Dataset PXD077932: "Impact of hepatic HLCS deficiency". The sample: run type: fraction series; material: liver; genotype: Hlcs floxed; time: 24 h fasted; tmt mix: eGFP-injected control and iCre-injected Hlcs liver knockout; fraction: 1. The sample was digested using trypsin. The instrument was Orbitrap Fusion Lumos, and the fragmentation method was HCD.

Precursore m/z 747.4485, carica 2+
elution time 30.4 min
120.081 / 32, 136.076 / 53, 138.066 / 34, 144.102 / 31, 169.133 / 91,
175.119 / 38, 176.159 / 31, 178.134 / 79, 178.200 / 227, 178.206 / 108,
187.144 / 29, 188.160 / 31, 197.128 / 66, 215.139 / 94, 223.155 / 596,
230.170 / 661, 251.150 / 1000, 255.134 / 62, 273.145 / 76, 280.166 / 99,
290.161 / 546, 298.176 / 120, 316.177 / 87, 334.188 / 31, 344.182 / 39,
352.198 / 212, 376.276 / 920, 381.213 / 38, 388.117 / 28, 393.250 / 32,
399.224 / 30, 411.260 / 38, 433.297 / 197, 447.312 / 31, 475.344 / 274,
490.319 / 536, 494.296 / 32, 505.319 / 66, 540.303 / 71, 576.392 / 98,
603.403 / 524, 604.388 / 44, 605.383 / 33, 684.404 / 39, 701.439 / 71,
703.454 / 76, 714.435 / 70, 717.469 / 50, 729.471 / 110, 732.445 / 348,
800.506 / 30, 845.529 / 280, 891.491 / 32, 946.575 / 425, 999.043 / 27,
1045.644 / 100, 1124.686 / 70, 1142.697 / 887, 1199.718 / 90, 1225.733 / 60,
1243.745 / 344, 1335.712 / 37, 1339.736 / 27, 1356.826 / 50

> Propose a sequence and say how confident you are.
- HLTPVTLELGGK(tmt) (almost certain)

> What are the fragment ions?
251.150 b2 | 376.276 y1 | 1142.697 y9 | 230.170 intact tag | 223.155 a2 | 490.319 y3 | 603.403 y4 | 946.575 y7 | 732.445 y5 | 1243.745 y10 | 845.529 y6 | 352.198 b3 | 433.297 y2 | 298.176 internal TPV | 1045.644 y8 | 280.166 internal TPV-H2O | 215.139 internal LT | 169.133 internal PV-CO | 540.303 internal PVTLE | 1124.686 y9-H2O | 714.435 y5-H2O | 197.128 internal PV | 1225.733 y10-H2O | 1356.826 y11 | 344.182 internal TLE | 411.260 internal LTPV | 891.491 b8 | 334.188 b3-H2O | 399.224 internal TPVT | 187.144 internal LT-CO

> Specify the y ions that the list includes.
y1, y2, y3, y4, y5, y6, y7, y8, y9, y10 and y11.

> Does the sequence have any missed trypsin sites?
The peptide contains none.

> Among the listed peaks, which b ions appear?
b2, b3 and b8.